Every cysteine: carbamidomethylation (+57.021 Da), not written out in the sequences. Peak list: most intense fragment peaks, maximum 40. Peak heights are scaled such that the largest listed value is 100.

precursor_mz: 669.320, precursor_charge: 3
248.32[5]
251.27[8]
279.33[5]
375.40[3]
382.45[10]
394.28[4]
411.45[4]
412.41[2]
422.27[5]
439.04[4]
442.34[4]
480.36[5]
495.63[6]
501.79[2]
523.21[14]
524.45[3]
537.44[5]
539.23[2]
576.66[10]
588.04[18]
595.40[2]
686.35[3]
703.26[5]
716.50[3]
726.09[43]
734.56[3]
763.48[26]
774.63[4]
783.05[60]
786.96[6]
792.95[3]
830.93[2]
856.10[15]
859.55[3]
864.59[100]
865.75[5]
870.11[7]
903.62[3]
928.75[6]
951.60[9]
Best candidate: DYYNFEALNIPADHPAR
Probability correct: 99%
Modified residues: none
Calculated monoisotopic mass: 2004.9330 Da
Matched intensity: 71%
Bond coverage: 10 of 16
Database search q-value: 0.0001
Source protein: Phenylalanine--tRNA ligase alpha subunit (pheS, Q6MMJ2)
Species: Bdellovibrio bacteriovorus
Measured neutral mass: 2004.938 Da
Identified fragments:
* 480.36 = y4+
* 595.40 = y5+
* 763.48 = y7+
* 382.45 = y7++
* 439.04 = y8++
* 588.04 = y11++
* 726.09 = y13++
* 783.05 = y14++
* 864.59 = y15++
* 576.66 = y15+++
* 442.34 = b3+
* 703.26 = b5+
* 903.62 = b7+
* 539.23 = b4-NH3+
* 686.35 = b5-NH3+
* 251.27 = a2+

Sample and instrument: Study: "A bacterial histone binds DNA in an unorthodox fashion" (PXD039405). The study tests whether the histone-fold protein Bd0055 is an abundant chromatin component in the predatory bacterium Bdellovibrio bacteriovorus. Label-free proteomics was done on whole cell extracts of attack-phase cells and on sucrose-gradient fractions (soluble top fraction versus nucleoid fraction) to measure protein abundance and nucleoid enrichment. This deposit holds whole cell extract runs and top-fraction runs, each in duplicate. Sample details: organism: Bdellovibrio bacteriovorus; material: cells; extract: sucrose gradient top fraction (soluble cytosolic proteins); method: LTQ Orbitrap Velos, CID, 120 min stepped gradient. Digestion protease: trypsin. The technique used to fragment the peptides was CID. Fragments were measured at unit resolution, so match them within 0.5 m/z.